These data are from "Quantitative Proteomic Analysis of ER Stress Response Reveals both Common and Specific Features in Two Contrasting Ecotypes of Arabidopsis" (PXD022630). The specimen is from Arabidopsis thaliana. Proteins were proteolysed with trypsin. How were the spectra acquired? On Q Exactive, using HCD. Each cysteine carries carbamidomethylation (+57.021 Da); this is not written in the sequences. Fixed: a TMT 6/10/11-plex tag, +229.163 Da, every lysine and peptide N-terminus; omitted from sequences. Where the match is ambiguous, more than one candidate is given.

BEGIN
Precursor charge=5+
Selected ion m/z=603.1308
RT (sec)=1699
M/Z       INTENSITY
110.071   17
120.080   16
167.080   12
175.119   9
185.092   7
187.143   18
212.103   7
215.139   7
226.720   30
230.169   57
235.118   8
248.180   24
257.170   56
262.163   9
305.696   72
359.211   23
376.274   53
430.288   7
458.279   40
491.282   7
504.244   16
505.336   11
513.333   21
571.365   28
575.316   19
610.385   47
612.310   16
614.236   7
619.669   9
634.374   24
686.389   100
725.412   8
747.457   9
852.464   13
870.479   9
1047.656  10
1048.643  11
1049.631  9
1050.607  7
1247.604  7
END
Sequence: EVIDPSATIEFKPNTADDPHK
ID confidence: 99%
Other contenders: nothing close
Elemental formula: C126[13C]12H218N29[15N]3O42
Theoretical neutral mass: 3010.6220 Da
Precursor mass error: -1.5 ppm
Backbone bonds with an ion: 11 of 20
Neutral mass: 3010.618 Da
Order not fixed by the main ion series: P5-S6, A7-I9, E10-K12, P13-D17
Ion assignments:
y1: 376.27
y2: 513.33
y2++: 257.17
y3: 610.39
y3++: 305.70
y4: 725.41
y9++: 612.31
y12+++: 619.67
b1: 359.21
b2: 458.28
b3: 571.37
b4: 686.39
b6: 870.48
b6-H2O: 852.46
a2: 430.29
int. PS-H2O: 167.08
int. PS: 185.09
int. TI-CO: 187.14
int. PN: 212.10
int. TI: 215.14
int. PH: 235.12
int. FK: 505.34
int. PNTADD: 614.24
int. EFK: 634.37
int. IEFK: 747.46
imm H: 110.07
imm F: 120.08
intact tag: 230.17